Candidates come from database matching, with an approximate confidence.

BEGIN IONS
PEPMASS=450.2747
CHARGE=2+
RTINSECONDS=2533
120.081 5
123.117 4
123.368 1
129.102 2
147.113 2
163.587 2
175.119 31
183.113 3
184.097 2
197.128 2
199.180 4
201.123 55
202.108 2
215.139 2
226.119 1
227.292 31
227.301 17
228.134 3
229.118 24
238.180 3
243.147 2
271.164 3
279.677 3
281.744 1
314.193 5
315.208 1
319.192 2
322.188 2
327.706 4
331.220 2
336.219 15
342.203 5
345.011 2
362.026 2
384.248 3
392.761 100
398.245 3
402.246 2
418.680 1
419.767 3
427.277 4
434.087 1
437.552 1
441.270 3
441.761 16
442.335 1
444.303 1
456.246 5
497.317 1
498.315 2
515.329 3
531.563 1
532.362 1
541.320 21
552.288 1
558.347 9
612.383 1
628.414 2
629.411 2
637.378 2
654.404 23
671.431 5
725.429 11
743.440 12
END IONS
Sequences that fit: {"DLLNIRR": "99%"}
Modified residues: none | Elemental formula: C38H70N14O11 | Calculated monoisotopic mass: 898.5348 Da | Matched intensity: 72% | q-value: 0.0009 | Protein: Annexin A6 (ANXA6, P08133) | Species: Homo sapiens | Observed mass: 898.535 Da | Order not fixed by the main ion series: none
Peak assignments: 392.76 = y6²⁺, 201.12 = a2, 175.12 = y1, 229.12 = b2, 654.40 = y5-NH3, 541.32 = y4-NH3, 441.76 = prec-NH3²⁺, 336.22 = y5²⁺, 725.43 = b6, 558.35 = y4, 671.43 = y5, 342.20 = b3, 314.19 = y2-NH3, 456.25 = b4, 427.28 = y3-NH3, 327.71 = y5-NH3²⁺, 441.27 = prec-H2O²⁺, 384.25 = y6-NH3²⁺, 271.16 = y4-NH3²⁺, 279.68 = y4²⁺, 228.13 = int. LN, 331.22 = y2, 444.30 = y3, 497.32 = int. LNIR

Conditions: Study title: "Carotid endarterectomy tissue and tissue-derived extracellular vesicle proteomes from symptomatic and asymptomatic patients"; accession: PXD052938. The analysed material came from Homo sapiens. Digested with trypsin. Setup: Orbitrap Exploris 480, HCD.